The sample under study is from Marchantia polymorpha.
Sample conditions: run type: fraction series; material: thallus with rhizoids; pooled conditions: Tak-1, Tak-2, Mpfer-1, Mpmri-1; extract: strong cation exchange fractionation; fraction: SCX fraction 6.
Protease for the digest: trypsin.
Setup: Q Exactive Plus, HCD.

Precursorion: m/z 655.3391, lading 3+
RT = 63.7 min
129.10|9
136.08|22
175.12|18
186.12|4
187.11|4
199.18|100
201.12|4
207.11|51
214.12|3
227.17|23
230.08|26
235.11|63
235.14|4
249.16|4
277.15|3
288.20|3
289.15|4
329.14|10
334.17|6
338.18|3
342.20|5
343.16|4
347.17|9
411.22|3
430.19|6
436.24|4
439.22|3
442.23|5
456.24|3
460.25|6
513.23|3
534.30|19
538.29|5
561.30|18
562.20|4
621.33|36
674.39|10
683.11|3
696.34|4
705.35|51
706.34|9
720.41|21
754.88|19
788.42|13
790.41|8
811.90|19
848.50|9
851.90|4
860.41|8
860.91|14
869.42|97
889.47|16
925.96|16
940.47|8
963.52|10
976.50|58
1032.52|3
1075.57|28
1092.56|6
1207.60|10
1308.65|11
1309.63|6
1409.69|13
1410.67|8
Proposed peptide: LIDNVTTDEDKVSPVYR
Conf.: 0.99
Other possibilities: none found
Modified residues: none | Theoretical neutral mass: 1962.9898 Da | Matched intensity: 63% | Neutral mass: 1962.995 Da | Stretches of unproven order: P14-V15
Annotation:
- 175.12: y1
- 338.18: y2
- 534.30: y4
- 621.33: y5
- 720.41: y6
- 848.50: y7
- 963.52: y8
- 1092.56: y9
- 1207.60: y10
- 1308.65: y11
- 1409.69: y12
- 705.35: y12(2+)
- 754.88: y13(2+)
- 811.90: y14(2+)
- 869.42: y15(2+)
- 925.96: y16(2+)
- 227.17: b2
- 342.20: b3
- 456.24: b4
- 696.34: y12-18(2+)
- 860.41: y15-18(2+)
- 860.91: y15-17(2+)
- 439.22: b4-17
- 538.29: b5-17
- 199.18: a2
- 186.12: internal NV-28
- 187.11: internal VS
- 201.12: internal VT
- 214.12: internal NV
- 230.08: internal DN
- 329.14: internal DNV
- 343.16: internal IDN
- 430.19: internal DNVT
- 442.23: internal IDNV
- 136.08: Y immonium
Probable co-eluting peptide: AYVSTNLTLGDR, 2+, precursor 655.35. Ions: b2 235.11, b3 334.17, y3 347.17, y4 460.25, y5 561.30, y7 788.42, y8 889.47, y9 976.50, y10 1075.57